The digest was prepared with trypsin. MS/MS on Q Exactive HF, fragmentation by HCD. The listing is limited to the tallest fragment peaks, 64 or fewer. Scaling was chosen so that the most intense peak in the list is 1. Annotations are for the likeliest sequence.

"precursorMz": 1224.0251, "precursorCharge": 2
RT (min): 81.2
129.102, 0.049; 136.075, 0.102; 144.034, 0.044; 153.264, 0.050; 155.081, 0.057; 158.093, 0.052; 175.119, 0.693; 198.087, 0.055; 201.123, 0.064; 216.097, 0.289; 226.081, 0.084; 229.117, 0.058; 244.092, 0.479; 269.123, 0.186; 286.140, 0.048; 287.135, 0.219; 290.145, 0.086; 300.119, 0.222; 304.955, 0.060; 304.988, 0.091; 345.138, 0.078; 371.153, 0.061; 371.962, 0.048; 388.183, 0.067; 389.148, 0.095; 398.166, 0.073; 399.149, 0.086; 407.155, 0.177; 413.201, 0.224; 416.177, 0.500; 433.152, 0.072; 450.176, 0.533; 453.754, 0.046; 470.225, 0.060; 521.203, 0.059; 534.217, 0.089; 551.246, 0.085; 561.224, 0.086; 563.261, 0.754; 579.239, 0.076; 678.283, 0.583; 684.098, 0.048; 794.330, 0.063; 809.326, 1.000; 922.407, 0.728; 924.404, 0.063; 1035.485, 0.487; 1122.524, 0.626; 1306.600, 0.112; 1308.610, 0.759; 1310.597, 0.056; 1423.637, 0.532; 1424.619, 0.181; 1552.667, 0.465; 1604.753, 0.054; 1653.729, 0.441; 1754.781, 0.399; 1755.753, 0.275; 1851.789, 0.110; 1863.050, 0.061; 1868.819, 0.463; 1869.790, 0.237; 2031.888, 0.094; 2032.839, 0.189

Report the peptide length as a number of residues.
20 amino acid residues.

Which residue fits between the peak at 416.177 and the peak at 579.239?
The spacing comes out at 163.062. That corresponds to tyrosine (Y), residue mass 163.063.

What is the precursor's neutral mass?
With 1.00728 as the proton mass, (m/z − 1.00728) × 2 = 2446.036 Da.

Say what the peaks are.
136.075	imm(Y)
155.081	b2-H2O
158.093	y1-NH3
175.119	y1
198.087	internal-TN-H2O
201.123	internal-SL
216.097	internal-TN
226.081	internal-NE-H2O
229.117	internal-DI
244.092	internal-NE
269.123	b3-H2O
287.135	b3
290.145	y2
345.138	internal-TNE
388.183	a4
389.148	internal-DWS
398.166	b4-H2O
399.149	b4-NH3
407.155	internal-NEY
416.177	b4
433.152	y3-NH3
450.176	y3
551.246	a5
561.224	b5-H2O
563.261	y4
579.239	b5
678.283	y5
794.330	b7
809.326	y6
922.407	y7
1035.485	y8
1122.524	y9
1308.610	y10
1423.637	y11
1552.667	y12
1653.729	y13
1754.781	y14
1851.789	y15-NH3
1868.819	y15
2031.888	y16

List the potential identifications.
ATNEYNTTEDWSLIMDIC(+57.02)DR (99%)

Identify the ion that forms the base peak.
That's y6 at m/z 809.326, in other words the last 6 residues (MDICDR), charge 1+.

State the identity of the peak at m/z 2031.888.
m/z 2031.888 is labelled y16, which refers to the last 16 residues (YNTTEDWSLIMDICDR), charge 1+.

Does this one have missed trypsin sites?
Zero.